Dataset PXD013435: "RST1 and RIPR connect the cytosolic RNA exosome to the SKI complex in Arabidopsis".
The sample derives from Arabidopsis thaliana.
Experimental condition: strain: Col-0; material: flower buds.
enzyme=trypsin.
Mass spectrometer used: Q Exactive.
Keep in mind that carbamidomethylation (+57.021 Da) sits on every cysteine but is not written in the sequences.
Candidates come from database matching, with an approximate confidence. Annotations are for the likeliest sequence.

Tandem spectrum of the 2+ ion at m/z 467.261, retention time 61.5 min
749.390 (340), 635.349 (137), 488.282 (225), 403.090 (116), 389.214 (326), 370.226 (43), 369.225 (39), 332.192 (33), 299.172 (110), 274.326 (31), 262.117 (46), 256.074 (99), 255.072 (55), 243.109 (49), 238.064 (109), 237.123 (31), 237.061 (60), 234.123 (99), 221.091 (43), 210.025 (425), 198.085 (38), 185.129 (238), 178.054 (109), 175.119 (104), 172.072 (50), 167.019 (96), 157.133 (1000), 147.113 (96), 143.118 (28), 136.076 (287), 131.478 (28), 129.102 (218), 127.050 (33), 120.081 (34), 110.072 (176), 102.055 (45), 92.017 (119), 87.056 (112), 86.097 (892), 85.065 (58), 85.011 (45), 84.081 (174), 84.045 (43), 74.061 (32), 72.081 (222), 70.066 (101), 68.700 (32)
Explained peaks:
  147.113 y1+
  332.192 y4+
  389.214 y5+
  488.282 y6+
  635.349 y7+
  749.390 y8+
  185.129 b2+
  299.172 b3+
  129.102 y1-H2O+
  157.133 a2+
  172.072 int GGG
  234.123 int NF-CO
  243.109 int GGGA
  262.117 int NF
  72.081 imm. V
  84.081 imm. K-NH3
  86.097 imm. L/I
  87.056 imm. N
  120.081 imm. F
Peptide call: AINFVGGGAK
How sure: very strong
Other possibilities: none
Modified residues: none
Matched intensity: 64%
Measured neutral mass: 932.507 Da
Order taken from the database: A1-I2, G7-A9